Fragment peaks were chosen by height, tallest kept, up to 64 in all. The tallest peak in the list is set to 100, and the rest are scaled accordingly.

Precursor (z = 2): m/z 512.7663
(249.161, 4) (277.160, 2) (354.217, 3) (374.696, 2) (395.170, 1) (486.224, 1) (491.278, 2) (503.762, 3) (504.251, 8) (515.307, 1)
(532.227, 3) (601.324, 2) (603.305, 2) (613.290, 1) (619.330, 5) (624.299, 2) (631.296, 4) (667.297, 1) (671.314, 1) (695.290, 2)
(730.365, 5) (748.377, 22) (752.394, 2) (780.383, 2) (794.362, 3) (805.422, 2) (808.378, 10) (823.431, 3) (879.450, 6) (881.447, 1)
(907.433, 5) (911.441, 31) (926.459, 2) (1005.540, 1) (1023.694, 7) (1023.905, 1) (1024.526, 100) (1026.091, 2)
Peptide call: LYEQHHVV (confidence 99%)
Theoretical neutral mass: 1023.5138 Da; Precursor error: +4.2 ppm; Share of listed intensity explained: 84%; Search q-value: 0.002; Observed mass: 1023.518 Da
Identified fragments:
(249.161, 4) [a2] (277.160, 2) [b2] (354.217, 3) [y3] (374.696, 2) [y6++] (395.170, 1) [int EQH] (486.224, 1) [none] (491.278, 2) [y4] (503.762, 3) [p-H2O++] (504.251, 8) [p-NH3++] (515.307, 1) [none]
(532.227, 3) [int EQHH] (601.324, 2) [none] (603.305, 2) [none] (613.290, 1) [none] (619.330, 5) [y5] (624.299, 2) [none] (631.296, 4) [none] (667.297, 1) [none] (671.314, 1) [b5] (695.290, 2) [none]
(730.365, 5) [y6-H2O] (748.377, 22) [y6] (752.394, 2) [none] (780.383, 2) [a6] (794.362, 3) [none] (805.422, 2) [none] (808.378, 10) [b6] (823.431, 3) [none] (879.450, 6) [a7] (881.447, 1) [none]
(907.433, 5) [b7] (911.441, 31) [y7] (926.459, 2) [none] (1005.540, 1) [none] (1023.694, 7) [none] (1023.905, 1) [none] (1024.526, 100) [p] (1026.091, 2) [none]

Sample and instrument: Species sampled: Homo sapiens. Conditions of this sample: material: pancreatic islets; clinical group: non-diabetic donor; treatment: none (untreated); extract: HLA class I-bound peptides (W6/32 immunoprecipitation). No protease was added before measurement. MS instrument: timsTOF SCP.